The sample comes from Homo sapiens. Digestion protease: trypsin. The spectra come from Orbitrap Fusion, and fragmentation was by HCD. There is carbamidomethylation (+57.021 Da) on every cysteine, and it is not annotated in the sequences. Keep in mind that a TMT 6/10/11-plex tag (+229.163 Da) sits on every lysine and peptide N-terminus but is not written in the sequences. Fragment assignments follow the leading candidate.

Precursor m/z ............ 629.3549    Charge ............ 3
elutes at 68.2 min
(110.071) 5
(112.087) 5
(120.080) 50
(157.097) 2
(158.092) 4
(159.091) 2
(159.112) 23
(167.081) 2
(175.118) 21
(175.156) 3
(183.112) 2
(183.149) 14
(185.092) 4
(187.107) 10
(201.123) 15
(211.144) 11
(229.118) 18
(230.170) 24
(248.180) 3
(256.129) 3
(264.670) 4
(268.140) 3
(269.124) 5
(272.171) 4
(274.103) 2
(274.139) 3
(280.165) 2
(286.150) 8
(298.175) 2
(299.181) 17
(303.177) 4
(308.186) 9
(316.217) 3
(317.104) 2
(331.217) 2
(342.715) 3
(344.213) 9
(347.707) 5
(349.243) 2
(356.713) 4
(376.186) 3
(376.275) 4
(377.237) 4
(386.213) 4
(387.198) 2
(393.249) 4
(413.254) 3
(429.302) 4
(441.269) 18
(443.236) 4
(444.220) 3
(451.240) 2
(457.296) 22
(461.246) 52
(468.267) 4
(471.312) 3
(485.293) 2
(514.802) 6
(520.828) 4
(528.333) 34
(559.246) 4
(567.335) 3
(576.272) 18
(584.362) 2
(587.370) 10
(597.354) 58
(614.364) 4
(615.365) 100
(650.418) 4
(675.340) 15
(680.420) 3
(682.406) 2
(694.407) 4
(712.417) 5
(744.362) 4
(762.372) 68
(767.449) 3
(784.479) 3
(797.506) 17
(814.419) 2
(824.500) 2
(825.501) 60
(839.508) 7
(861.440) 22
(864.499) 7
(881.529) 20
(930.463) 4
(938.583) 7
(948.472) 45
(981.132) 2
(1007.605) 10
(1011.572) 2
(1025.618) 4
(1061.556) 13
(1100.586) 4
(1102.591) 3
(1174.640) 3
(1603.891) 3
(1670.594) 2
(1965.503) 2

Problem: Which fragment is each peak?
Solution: 175.118 = y1 +R; 303.177 = y2 +Q; 461.246 = y4 +GT; 576.272 = y5 +D; 675.340 = y6 +V; 762.372 = y7 +S; 861.440 = y8 +V; 948.472 = y9 +S; 1061.556 = y10 +L; 1174.640 = y11 +L; 344.213 = b1 +N; 457.296 = b2 +L; 528.333 = b3 +A; 615.365 = b4 +S; 712.417 = b5 +P; 825.501 = b6 +L; 938.583 = b7 +L; 1025.618 = b8 +S; 158.092 = y1-NH3; 286.150 = y2-NH3; 386.213 = y3-H2O; 387.198 = y3-NH3; 443.236 = y4-H2O; 444.220 = y4-NH3; 559.246 = y5-NH3; 744.362 = y7-H2O; 930.463 = y9-H2O; 597.354 = b4-H2O; 694.407 = b5-H2O; 1007.605 = b8-H2O; 316.217 = a1; 429.302 = a2; 587.370 = a4; 797.506 = a6; 157.097 = int SP-CO; 159.112 = int SV-CO; 167.081 = int SP-H2O; 183.112 = int LS-H2O; 183.149 = int PL-CO; 185.092 = int SP; 187.107 = int SV; 201.123 = int LS; 211.144 = int PL; 256.129 = int ASP; 274.103 = int DGT; 274.139 = int SVS; 280.165 = int SPL-H2O; 298.175 = int SPL; 112.087 = Imm-R-NH3; 230.170 = intact tag

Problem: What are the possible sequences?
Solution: NLASPLLSVSVDGTQR, probability 99%

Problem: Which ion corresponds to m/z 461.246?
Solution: At m/z 461.246 the ion is y4, which denotes the last 4 residues (GTQR), charge 1+.

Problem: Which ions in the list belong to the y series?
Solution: y1, y2, y4, y5, y6, y7, y8, y9, y10 and y11.